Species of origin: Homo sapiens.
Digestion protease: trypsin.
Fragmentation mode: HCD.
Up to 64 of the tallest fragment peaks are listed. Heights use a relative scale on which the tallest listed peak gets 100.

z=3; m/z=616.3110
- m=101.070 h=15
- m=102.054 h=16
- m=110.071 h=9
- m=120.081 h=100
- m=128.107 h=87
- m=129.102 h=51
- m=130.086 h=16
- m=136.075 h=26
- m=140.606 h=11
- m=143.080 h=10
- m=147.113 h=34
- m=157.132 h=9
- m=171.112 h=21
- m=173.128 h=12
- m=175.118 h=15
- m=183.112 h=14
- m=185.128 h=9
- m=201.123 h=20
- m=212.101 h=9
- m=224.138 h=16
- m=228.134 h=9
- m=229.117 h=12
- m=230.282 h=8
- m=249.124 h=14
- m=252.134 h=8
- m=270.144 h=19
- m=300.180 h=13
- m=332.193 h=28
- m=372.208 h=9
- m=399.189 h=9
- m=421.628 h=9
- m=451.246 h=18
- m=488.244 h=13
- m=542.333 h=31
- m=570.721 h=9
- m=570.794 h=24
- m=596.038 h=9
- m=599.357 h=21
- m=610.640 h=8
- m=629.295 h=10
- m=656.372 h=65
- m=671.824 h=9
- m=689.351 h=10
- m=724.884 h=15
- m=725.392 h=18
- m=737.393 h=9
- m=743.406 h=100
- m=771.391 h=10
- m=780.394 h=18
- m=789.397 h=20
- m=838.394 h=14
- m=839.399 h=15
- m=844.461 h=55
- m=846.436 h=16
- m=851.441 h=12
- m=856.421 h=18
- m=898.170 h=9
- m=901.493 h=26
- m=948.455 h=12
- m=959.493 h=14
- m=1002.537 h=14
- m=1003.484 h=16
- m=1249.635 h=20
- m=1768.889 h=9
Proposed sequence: (+42.01)-LNEAKEEFTSGGPLGQK
Assignment confidence: secure
Formula: C80H127N21O29; Intensity explained: 66%; Bond coverage: 11 of 16; From protein: Platelet-activating factor acetylhydrolase IB subunit beta (PAFAH1B1, P43034); Species: Homo sapiens; Order taken from the database: L1-N2, K5-E7, P13-L14, G15-Q16
Marked peaks: 120.08 [immonium F], 743.41 [y8], 128.11 [a1], 656.37 [y7], 844.46 [y9], 129.10 [y1-18], 147.11 [y1], 542.33 [y5], 332.19 [y3], 599.36 [y6], 171.11 [LG internal], 789.40 [y15^2+], 270.14 [b2], 725.39 [y8-18], 856.42 [b7], 780.39 [y15-18^2+], 102.05 [immonium E], 130.09 [y1-17], 1003.48 [b8], 839.40 [b7-18 13C], 724.88 [y14^2+], 101.07 [immonium Q], 249.12 [FT internal], 838.39 [b7-18], 300.18 [y6^2+], 689.35 [y13^2+], 372.21 [y8^2+], 399.19 [b3], 252.13 [b2-18], 610.64 [precursor-17^3+]